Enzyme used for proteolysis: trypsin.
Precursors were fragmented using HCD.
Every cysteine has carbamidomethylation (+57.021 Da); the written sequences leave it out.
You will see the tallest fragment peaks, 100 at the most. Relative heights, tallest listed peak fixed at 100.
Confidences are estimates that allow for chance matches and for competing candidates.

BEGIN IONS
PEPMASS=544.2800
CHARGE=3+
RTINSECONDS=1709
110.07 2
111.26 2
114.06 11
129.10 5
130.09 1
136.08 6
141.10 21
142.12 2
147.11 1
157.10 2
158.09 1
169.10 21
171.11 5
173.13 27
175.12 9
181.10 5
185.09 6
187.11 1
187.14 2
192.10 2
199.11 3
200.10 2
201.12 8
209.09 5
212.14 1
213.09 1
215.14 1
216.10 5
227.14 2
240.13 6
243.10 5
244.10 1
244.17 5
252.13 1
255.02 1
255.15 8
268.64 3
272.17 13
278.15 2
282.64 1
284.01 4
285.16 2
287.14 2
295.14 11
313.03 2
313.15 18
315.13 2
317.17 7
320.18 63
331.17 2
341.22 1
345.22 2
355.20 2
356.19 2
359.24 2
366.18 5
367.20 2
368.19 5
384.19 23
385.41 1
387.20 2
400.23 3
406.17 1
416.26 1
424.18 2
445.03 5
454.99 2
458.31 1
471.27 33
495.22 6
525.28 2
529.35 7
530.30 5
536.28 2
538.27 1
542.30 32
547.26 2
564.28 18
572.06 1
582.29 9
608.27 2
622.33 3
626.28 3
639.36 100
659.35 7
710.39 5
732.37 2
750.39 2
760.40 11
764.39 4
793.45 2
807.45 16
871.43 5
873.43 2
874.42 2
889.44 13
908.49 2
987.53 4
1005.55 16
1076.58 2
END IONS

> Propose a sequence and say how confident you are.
{"[Acetyl]-AEPSQAPTPAPAAQPR": "99%"}

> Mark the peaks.
mz,ion
639.36,y6
320.18,y6++
471.27,y4
542.30,y5
384.19,int. PSQA
141.10,int. AP-CO
169.10,int. AP
313.15,int. PSQ
807.45,y8
1005.55,y10
272.17,y2
295.14,int. PSQ-H2O
114.06,b1
582.29,int. PSQAPT
175.12,y1
255.15,y2-NH3
240.13,int. APA
185.09,int. PS
368.19,int. PAAQ
710.39,y7
181.10,int. PT-H2O
243.10,b2
216.10,int. SQ
171.11,int. PT-CO
987.53,y10-H2O
199.11,int. PT
622.33,y6-NH3
626.28,b6
400.23,y3
157.10,int. PS-CO
200.10,int. QA
1076.58,y11
608.27,b6-H2O
536.28,int. PAPAAQ
367.20,int. APTP
287.14,int. SQA
750.39,y15-H2O++
908.49,y9
525.28,y5-NH3
158.09,y1-NH3

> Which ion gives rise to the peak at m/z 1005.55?
The identity of the m/z 1005.55 peak is y10: the last 10 residues (PTPAPAAQPR), charge 1+.